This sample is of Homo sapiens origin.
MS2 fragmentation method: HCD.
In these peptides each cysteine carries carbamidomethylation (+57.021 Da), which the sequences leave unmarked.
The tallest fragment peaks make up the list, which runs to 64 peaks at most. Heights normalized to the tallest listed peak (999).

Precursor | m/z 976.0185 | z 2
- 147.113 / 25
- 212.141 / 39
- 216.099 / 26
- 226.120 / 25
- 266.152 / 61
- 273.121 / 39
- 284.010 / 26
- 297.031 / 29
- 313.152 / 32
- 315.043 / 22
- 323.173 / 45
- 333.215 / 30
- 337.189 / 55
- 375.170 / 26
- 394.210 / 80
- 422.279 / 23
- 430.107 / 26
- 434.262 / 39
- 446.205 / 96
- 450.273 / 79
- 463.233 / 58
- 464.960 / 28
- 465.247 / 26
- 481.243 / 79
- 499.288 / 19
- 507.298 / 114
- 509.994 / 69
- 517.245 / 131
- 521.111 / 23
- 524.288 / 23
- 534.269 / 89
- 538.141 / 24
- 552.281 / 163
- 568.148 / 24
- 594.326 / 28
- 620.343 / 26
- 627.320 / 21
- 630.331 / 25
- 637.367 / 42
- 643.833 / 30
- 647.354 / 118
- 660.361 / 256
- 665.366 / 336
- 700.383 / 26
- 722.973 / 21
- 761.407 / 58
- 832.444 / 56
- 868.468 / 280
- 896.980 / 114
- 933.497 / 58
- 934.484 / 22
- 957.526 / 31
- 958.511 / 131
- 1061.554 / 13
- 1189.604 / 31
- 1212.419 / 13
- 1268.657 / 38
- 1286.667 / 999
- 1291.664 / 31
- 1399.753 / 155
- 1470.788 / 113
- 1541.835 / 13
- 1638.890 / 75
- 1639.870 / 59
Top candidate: SAGPPAALPQQTATPETSVK, almost certain
PTMs: none
Calculated mass: 1950.0058 Da
Precursor mass error: +8.5 ppm
Explained intensity: 75%
Cleavages seen: 16 of 19
Observed mass: 1950.022 Da
Ions assigned:
- 147.11: y_1
- 216.10: b_3
- 226.12: internal PQ
- 266.15: internal PPA
- 313.15: b_4
- 323.17: internal AGPP
- 333.22: y_3
- 337.19: internal PPAA
- 434.26: y_4
- 450.27: internal PPAAL
- 463.23: b_6-H2O
- 481.24: b_6
- 524.29: a_7
- 534.27: b_7-H2O
- 552.28: b_7
- 637.37: a_8
- 643.83: y_12(2+)
- 647.35: b_8-H2O
- 660.36: y_6
- 665.37: b_8
- 700.38: y_13(2+)
- 761.41: y_7
- 832.44: y_8
- 868.47: y_17(2+)
- 896.98: y_18(2+)
- 933.50: y_9
- 1061.55: y_10
- 1189.60: y_11
- 1268.66: y_12-H2O
- 1286.67: y_12
- 1291.66: b_14
- 1399.75: y_13
- 1470.79: y_14
- 1541.84: y_15
- 1638.89: y_16